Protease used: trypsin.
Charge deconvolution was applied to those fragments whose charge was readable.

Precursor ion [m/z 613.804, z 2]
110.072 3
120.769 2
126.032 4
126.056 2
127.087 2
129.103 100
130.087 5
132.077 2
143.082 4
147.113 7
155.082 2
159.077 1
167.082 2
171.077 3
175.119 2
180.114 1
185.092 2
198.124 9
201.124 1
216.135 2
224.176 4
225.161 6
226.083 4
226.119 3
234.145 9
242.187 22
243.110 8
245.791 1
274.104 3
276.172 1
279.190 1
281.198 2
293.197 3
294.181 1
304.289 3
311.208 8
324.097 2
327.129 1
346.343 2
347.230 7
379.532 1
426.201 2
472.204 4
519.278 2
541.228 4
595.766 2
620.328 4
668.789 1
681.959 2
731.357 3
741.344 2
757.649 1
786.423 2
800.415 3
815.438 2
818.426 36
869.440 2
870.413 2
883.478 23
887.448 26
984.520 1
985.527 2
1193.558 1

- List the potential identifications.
  LKS[Phospho]PTTGDLSK, probability 99%

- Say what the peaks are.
  147.11 = y_1 | 234.15 = y_2 | 347.23 = y_3 | 519.28 = y_5 | 620.33 = y_6 | 818.43 = y_8 | 242.19 = b_2 | 129.10 = y_1-H2O | 130.09 = y_1-NH3 | 216.14 = y_2-H2O | 800.42 = y_8-H2O | 887.45 = y_9-H3PO4 | 224.18 = b_2-H2O | 225.16 = b_2-NH3 | 311.21 = b_3-H3PO4 | 274.10 = internal TGD | 472.20 = internal PTTGD

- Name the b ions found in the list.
  b2.

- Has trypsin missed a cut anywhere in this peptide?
  The chain stayed uncut after K2, which makes 1.

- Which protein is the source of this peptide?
  non-specific serine/threonine protein kinase (A0A913XMQ9), residues 649 to 659; it is shared, with other genes numbering 1.

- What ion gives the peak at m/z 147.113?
  You are looking at y_1 at m/z 147.113, which corresponds to the last residue (K), charge 1+.